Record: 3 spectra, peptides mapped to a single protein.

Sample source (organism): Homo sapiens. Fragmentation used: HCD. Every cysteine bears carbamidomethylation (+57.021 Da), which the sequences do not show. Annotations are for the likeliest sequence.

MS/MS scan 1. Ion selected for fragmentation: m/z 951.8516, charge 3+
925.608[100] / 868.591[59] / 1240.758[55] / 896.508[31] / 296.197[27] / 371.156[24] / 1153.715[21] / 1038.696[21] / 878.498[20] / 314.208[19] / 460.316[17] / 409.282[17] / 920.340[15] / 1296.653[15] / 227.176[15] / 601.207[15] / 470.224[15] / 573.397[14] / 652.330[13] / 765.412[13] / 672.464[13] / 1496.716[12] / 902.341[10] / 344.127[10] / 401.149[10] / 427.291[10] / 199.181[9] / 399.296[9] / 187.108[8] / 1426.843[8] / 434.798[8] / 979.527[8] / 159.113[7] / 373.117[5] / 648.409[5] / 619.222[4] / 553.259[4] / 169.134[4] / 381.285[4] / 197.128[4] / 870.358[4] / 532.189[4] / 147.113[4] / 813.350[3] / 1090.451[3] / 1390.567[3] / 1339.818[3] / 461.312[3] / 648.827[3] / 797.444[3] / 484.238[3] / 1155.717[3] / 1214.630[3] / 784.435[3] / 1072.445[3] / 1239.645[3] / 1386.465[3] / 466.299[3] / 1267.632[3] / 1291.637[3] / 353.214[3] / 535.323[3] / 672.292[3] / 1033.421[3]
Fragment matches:
y1 147.113
y4 460.316
y5 573.397
y6 672.464
y8 868.591
y8^2+ 434.798
y9 925.608
y10 1038.696
y11 1153.715
y12 1240.758
y13 1339.818
y14 1426.843
y19^2+ 979.527
b2 227.176
b3 314.208
b4 427.291
b8 797.444
b9 896.508
b12 1239.645
b13 1296.653
b3-H2O 296.197
b4-H2O 409.282
b9-H2O 878.498
b15-H2O 1496.716
a2 199.181
a4 399.296
internal SV-CO 159.113
internal VP-CO 169.134
internal SV 187.108
internal VP 197.128
internal PMD 344.127
internal PTGD 371.156
internal PMDG 401.149
internal PTGDV 470.224
internal PMDGM 532.189
internal PMDGMS 619.222
What it could be:
1) LLSLPTGDVPMDGMSVSDLGPVVLSLLK (confidence 99%)

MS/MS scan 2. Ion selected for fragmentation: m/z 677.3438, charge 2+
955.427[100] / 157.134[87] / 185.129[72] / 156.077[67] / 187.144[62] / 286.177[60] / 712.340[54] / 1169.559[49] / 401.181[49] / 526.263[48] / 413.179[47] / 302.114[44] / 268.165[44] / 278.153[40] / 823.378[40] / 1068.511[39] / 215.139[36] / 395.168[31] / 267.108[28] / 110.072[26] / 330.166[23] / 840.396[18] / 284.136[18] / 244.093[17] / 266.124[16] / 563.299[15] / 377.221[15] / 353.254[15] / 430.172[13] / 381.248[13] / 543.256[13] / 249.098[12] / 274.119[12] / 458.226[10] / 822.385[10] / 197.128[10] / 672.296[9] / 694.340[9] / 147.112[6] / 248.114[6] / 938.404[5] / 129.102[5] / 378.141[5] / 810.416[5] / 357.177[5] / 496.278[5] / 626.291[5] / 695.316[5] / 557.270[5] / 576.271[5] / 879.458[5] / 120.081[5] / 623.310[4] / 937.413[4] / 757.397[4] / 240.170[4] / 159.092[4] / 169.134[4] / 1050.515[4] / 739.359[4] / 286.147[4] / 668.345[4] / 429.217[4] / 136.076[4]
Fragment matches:
y1 156.077
y2 284.136
y3 413.179
y4 526.263
y5 712.340
y6 840.396
y7 955.427
y8 1068.511
y9 1169.559
b2 185.129
b3 286.177
y2-H2O 266.124
y2-NH3 267.108
y3-H2O 395.168
y5-NH3 695.316
y6-H2O 822.385
y6-NH3 823.378
y7-H2O 937.413
y7-NH3 938.404
b3-H2O 268.165
b4-H2O 381.248
b5-H2O 496.278
b7-H2O 810.416
a2 157.134
precursor-H2O^2+ 668.345
internal LT-CO 187.144
internal LT-H2O 197.128
internal LT 215.139
internal DQ 244.093
internal TLD 330.166
internal LDQ 357.177
internal WLE 429.217
internal DQW 430.172
internal TLDQ 458.226
internal LDQW 543.256
internal QWLE 557.270
immonium H 110.072
immonium W 159.092
What it could be:
1) ALTLDQWLEQH (confidence 99%)

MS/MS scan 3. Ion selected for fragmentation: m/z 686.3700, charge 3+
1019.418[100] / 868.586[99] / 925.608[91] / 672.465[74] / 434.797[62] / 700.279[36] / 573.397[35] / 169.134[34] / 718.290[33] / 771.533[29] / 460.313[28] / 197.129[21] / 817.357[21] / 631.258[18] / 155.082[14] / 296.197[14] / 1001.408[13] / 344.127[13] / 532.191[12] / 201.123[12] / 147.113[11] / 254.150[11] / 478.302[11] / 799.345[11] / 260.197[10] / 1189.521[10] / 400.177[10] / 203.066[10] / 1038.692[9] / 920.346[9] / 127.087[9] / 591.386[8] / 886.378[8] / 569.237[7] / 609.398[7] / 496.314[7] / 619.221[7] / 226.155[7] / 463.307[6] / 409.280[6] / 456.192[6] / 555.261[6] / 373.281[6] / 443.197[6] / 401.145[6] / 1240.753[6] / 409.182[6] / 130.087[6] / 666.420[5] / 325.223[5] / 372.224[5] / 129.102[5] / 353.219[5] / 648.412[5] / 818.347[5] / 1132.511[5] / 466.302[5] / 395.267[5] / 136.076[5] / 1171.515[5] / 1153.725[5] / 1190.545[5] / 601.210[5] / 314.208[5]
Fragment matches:
y1 147.113
y2 260.197
y3 373.281
y4 460.313
y5 573.397
y6 672.465
y7 771.533
y8 868.586
y8^2+ 434.797
y9 925.608
y9^2+ 463.307
y10 1038.692
y11 1153.725
y12 1240.753
b2 197.129
b4 443.197
b6 631.258
b7 718.290
b8 817.357
b10 1019.418
b11 1132.511
b12 1189.521
y1-H2O 129.102
y1-NH3 130.087
b7-H2O 700.279
b8-H2O 799.345
b9-H2O 886.378
b10-H2O 1001.408
b12-H2O 1171.515
a2 169.134
internal GP-CO 127.087
internal GP 155.082
internal LS 201.123
internal SD 203.066
internal GPV 254.150
internal PVV 296.197
internal LSL 314.208
internal PMD 344.127
internal GPVV 353.219
internal PVVL 409.280
internal PVVLS 496.314
internal PMDGM 532.191
internal PVVLSL 609.398
internal PMDGMS 619.221
What it could be:
1) VPMDGMSVSDLGPVVLSLLK (confidence 85%)

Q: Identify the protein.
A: NmrA-like family domain-containing protein 1 (NMRAL1, Q9HBL8).

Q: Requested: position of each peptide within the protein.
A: LLSLPTGDVPMDGMSVSDLGPVVLSLLK (175-202), VPMDGMSVSDLGPVVLSLLK (183-202), ALTLDQWLEQH (282-292).

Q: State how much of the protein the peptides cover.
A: 13% (39 of 299 residues).